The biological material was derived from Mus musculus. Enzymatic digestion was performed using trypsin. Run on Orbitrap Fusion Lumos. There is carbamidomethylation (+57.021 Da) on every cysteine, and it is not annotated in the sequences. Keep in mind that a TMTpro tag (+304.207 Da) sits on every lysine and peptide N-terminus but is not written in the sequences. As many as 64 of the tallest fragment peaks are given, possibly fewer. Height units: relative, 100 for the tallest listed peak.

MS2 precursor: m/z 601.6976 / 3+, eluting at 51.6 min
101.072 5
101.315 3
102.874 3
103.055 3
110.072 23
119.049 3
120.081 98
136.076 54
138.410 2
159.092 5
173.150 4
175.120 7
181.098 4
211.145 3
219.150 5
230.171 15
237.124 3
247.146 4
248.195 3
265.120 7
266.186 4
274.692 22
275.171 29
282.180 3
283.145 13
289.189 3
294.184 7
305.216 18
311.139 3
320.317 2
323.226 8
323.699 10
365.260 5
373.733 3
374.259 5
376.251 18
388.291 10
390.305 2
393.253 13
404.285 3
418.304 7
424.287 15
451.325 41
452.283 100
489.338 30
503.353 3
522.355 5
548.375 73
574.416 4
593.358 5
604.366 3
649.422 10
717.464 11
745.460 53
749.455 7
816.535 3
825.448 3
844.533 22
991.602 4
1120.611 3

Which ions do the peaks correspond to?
[(451.325, "y1 +K"), (548.375, "y2 +P"), (274.692, "y2++"), (649.422, "y3 +T"), (452.283, "b1 +F"), (745.460, "b4 +PPV"), (844.533, "b5 +V"), (991.602, "b6 +F"), (424.287, "a1"), (717.464, "a4"), (816.535, "a5"), (219.150, "int(VF-CO)"), (237.124, "int(YT-CO)"), (247.146, "int(VF)"), (265.120, "int(YT)"), (283.145, "int(FY-CO)"), (294.184, "int(PPV)"), (311.139, "int(FY)"), (393.253, "int(PPVV)"), (120.081, "F immonium"), (136.076, "Y immonium"), (305.216, "whole tag")]

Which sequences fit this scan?
FPPVVFYTPK - almost certain